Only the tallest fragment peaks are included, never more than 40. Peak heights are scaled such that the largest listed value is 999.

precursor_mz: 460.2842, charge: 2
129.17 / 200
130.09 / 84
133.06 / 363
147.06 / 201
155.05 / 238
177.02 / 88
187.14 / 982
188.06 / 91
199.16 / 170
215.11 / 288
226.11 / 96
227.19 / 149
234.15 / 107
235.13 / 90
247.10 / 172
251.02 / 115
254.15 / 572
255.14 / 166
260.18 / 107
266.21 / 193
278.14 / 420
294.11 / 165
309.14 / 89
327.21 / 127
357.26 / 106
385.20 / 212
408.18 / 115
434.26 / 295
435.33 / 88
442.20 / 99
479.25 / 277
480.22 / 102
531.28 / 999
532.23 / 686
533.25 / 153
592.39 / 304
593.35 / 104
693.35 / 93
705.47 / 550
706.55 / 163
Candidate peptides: {"TLLLANFK": 0.99}
Theoretical neutral mass: 918.5539 Da
Mass error: -0.0 ppm
Cleavages seen: 6 of 7
Fragment ions:
147.06 → y1
294.11 → y2
408.18 → y3
479.25 → y4
592.39 → y5
705.47 → y6
215.11 → b2
129.17 → y1-18
187.14 → a2
480.22 → y4 iso1
593.35 → y5 iso1
706.55 → y6 iso1

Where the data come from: This sample is of Arabidopsis thaliana origin. Conditions of this sample: treatment: CLE45 peptide; material: roots; dose: 20 nM; time: 3 h treatment; extract: anti-GFP immunoprecipitate, gel lane 15-250 kDa. Proteins were subjected to digestion with trypsin. MS instrument: Orbitrap Fusion. Fragment tolerance: 0.5 m/z.